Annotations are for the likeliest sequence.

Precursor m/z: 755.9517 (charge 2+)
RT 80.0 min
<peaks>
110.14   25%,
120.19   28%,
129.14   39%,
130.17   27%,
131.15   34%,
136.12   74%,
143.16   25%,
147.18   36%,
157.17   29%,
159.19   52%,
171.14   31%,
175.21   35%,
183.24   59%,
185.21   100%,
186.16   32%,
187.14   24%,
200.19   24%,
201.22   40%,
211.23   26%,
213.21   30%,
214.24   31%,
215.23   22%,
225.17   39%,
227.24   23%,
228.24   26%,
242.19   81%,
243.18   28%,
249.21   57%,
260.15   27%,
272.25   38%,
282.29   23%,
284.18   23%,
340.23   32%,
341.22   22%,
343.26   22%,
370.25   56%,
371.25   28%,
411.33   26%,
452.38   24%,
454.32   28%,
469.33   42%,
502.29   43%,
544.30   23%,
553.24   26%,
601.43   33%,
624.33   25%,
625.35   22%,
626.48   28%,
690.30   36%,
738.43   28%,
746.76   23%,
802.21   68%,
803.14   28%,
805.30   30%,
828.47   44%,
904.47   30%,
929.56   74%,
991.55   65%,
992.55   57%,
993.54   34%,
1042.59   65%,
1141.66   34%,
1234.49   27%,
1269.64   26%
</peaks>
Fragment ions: [(147.18, "y1"), (260.15, "y2"), (502.29, "y5"), (601.43, "y6"), (828.47, "y8"), (929.56, "y9"), (1042.59, "y10"), (1141.66, "y11"), (1269.64, "y12"), (242.19, "b2"), (370.25, "b3"), (469.33, "b4"), (129.14, "y1-H2O"), (225.17, "b2-NH3"), (452.38, "b4-NH3"), (214.24, "a2")]
Plausible peptides:
  LQQVITNLVGNAIK 99%
Chemical formula: C67H119N19O20
Precursor error: +0.6 ppm
Intensity explained: 30%
Bond coverage: 9 of 13
Precursor neutral mass: 1509.889 Da

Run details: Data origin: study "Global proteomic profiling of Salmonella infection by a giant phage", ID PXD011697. Derived from Salmonella phage SPN3US. Proteolysis was carried out with trypsin. Instrument used: Orbitrap Fusion Lumos. Fragment masses are of low resolution, good to about 0.5 m/z.